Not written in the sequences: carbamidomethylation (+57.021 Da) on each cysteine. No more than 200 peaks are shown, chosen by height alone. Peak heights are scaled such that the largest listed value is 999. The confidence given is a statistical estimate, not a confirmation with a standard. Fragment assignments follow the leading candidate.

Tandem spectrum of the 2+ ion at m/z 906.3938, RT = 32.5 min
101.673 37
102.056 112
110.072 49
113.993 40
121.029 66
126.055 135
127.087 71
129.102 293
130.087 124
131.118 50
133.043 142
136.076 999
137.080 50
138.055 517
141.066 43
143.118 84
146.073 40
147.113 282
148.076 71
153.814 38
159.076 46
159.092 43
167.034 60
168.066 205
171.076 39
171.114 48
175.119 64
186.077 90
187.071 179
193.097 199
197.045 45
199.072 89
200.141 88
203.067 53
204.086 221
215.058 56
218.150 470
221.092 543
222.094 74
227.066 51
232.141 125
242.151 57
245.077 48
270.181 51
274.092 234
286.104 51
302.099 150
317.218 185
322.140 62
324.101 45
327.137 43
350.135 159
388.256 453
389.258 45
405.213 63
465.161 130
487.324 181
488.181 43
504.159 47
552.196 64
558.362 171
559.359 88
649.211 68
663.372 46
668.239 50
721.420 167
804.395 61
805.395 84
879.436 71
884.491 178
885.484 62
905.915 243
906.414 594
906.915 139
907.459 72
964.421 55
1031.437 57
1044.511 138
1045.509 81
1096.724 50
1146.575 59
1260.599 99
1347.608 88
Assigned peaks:
* 147.113 = y1 +K
* 218.150 = y2 +A
* 317.218 = y3 +V
* 388.256 = y4 +A
* 487.324 = y5 +V
* 558.362 = y6 +A
* 721.420 = y7 +Y
* 884.491 = y8 +Y
* 1044.511 = y9 +C
* 1260.599 = y11 +DT
* 221.092 = b2 +YG
* 350.135 = b3 +E
* 465.161 = b4 +D
* 552.196 = b5 +S
* 129.102 = y1-H2O
* 130.087 = y1-NH3
* 200.141 = y2-H2O
* 649.211 = b6-H2O
* 193.097 = a2
* 322.140 = a3
* 143.118 = internal-AV-CO
* 159.076 = internal-GE-CO
* 171.114 = internal-AV
* 187.071 = internal-GE
* 203.067 = internal-DS
* 227.066 = internal-ED-H2O
* 242.151 = internal-AVA
* 245.077 = internal-ED
* 270.181 = internal-VAV
* 302.099 = internal-GED
* 324.101 = internal-CY
* 327.137 = internal-YY
* 405.213 = internal-YAVA
* 102.056 = imm E
* 133.043 = imm C(cam)
* 136.076 = imm Y
* 137.080 = imm Y 13C
* 222.094 = b2 13C
* 389.258 = y4 13C
* 1045.509 = y9 13C
What it could be:
1) YGEDSDTCYYAVAVAK | firm
Modified residues: only the fixed ones | Chemical formula: C79H114N18O29S | Calculated monoisotopic mass: 1810.7720 Da | Precursor error: +0.6 ppm | Explained intensity: 60% | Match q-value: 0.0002 | Neutral mass: 1810.773 Da | Order not fixed by the main ion series: Y1-G2, D6-T7

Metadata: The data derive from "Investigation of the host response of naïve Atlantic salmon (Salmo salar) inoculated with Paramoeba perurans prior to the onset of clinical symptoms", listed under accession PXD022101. The sample under study is from Salmo salar. Serum diluted in Tris/SDS buffer, reduced with DTT, FASP clean-up, iodoacetamide alkylation, trypsin digestion, C18 StageTip desalting; 60 min C18 nanoLC gradient, Q Exactive data-dependent top-12 HCD, label-free. enzyme=trypsin. Acquired on Q Exactive with HCD.